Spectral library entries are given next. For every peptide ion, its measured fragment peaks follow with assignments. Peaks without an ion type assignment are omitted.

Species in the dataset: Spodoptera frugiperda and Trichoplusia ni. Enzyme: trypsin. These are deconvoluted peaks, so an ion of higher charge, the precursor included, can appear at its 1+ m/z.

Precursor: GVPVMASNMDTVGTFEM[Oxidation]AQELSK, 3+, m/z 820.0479
1256.585   1000 y11
951.446   726 y8
1238.574   688 y11-18
1098.514   616 y9
1192.584   615 y11-64
822.404   492 y7
675.371   440 y6
169.134   417 VP-28 internal
197.129   398 VP internal
234.145   377 y2
887.447   331 y8-64
120.081   296 Imm-F
1034.517   283 y9-64
129.103   280 a2
476.273   279 y4
600.283   251 y10^2
347.230   233 y3
1199.558   229 y10
604.332   208 y5
328.170   195 PVM internal
399.207   194 PVMA internal
1103.490   138 b11
147.113   132 y1
254.150   126 b3
1355.654   121 y12
587.305   111 y5-17
486.240   104 PVMAS internal
1337.639   99 y12-18
277.119   92 FE internal
221.128   91 TF-28 internal
933.433   88 y8-18
249.124   83 TF internal
157.097   81 b2
555.299   75 b6
1553.711   71 y14-18
1291.655   66 y12-64
934.420   64 y8-17
404.158   63 MASN internal
Match confidence: 99%

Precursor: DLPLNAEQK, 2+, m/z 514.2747
799.431   1000 y7
201.124   338 a2
589.294   202 y5
702.377   168 y6
183.149   106 LP-28 internal
229.118   54 b2
275.171   49 y2
211.144   47 LP internal
525.265   40 PLNAE internal
325.187   34 PLN internal
147.113   32 y1
129.102   31 y1-18
396.226   30 PLNA internal
475.252   29 y4
653.323   23 PLNAEQ internal
572.268   11 y5-17
258.146   11 y2-17
Match confidence: 99%